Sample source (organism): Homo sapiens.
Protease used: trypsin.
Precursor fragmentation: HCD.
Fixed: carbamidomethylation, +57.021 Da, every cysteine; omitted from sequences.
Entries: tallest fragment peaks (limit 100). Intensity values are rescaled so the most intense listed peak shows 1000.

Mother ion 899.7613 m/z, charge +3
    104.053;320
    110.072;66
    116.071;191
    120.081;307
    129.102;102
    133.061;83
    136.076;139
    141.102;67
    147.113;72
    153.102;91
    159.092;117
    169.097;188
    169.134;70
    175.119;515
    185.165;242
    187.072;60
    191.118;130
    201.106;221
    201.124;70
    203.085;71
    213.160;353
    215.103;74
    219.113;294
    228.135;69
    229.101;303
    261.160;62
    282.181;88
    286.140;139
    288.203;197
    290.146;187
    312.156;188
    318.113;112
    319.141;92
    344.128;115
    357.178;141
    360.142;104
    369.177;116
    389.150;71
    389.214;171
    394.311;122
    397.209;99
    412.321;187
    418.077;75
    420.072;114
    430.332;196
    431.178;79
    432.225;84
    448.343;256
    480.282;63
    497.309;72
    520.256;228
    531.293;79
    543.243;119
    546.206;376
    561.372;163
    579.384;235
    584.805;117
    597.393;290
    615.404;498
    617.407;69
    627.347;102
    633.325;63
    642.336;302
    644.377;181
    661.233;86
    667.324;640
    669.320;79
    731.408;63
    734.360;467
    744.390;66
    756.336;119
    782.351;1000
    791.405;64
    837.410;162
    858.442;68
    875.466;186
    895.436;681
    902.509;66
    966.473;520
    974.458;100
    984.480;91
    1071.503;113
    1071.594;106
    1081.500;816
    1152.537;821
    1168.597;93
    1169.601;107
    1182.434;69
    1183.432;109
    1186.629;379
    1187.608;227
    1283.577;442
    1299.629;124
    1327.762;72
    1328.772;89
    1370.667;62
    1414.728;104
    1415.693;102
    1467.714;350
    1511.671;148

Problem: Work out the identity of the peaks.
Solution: 175.119 [y1]; 290.146 [y2]; 389.214 [y3]; 520.256 [y4]; 667.324 [y5]; 782.351 [y6]; 895.436 [y7]; 966.473 [y8]; 1081.500 [y9]; 1152.537 [y10]; 1283.577 [y11]; 1511.671 [y13]; 756.336 [y13 2+]; 213.160 [b2]; 497.309 [b5]; 644.377 [b6]; 731.408 [b7]; 875.466 [b9]; 1071.594 [b11]; 480.282 [b5-NH3]; 627.347 [b6-NH3]; 858.442 [b9-NH3]; 1168.597 [b12-H2O]; 185.165 [a2]; 187.072 [internal-AD]; 201.106 [internal-PM-CO]; 203.085 [internal-MA]; 215.103 [internal-VD]; 229.101 [internal-PM]; 312.156 [internal-PVD]; 318.113 [internal-MAD]; 319.141 [internal-GNF]; 344.128 [internal-DPM]; 360.142 [internal-PMM]; 369.177 [internal-GPVD]; 389.150 [internal-MADA]; 431.178 [internal-PMMA]; 432.225 [internal-LGNF]; 546.206 [internal-PMMAD]; 104.053 [imm. M]; 120.081 [imm. F]; 1169.601 [b12-H2O 13C]

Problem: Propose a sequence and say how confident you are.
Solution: IVLGNFSSGPVDPMMADAIDFMVDR (0.99)